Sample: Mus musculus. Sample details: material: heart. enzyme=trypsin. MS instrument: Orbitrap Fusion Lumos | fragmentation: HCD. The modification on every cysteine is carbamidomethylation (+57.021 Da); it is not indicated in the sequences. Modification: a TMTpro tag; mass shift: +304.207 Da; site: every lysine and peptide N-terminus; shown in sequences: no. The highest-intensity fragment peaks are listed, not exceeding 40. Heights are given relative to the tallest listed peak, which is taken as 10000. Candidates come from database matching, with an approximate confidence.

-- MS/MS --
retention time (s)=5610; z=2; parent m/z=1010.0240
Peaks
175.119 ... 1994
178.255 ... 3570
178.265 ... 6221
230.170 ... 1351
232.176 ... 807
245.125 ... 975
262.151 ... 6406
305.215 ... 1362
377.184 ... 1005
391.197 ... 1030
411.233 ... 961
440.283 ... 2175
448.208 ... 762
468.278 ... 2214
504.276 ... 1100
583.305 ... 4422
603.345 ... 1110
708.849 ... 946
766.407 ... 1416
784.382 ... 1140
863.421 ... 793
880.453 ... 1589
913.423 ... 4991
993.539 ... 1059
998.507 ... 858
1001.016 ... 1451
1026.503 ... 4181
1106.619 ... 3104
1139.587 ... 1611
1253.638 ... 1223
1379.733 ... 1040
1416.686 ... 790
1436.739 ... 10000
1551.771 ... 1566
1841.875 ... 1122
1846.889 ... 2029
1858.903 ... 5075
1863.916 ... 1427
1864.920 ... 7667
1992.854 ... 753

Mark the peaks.
175.119 y1; 262.151 y2; 391.197 y3; 504.276 y4; 603.345 y5; 766.407 y6; 880.453 y7; 993.539 y8; 1106.619 y9; 1379.733 y12; 1436.739 y13; 1551.771 y14; 468.278 b1; 583.305 b2; 784.382 b5; 913.423 b6; 1026.503 b7; 1139.587 b8; 1253.638 b9; 1416.686 b10; 245.125 y2-17; 863.421 y7-17; 440.283 a1; 998.507 a7; 1001.016 parent-18^2; 377.184 internal NYV; 305.215 whole tag

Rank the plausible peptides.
{"YDGGSEIINYVLESR": 0.99}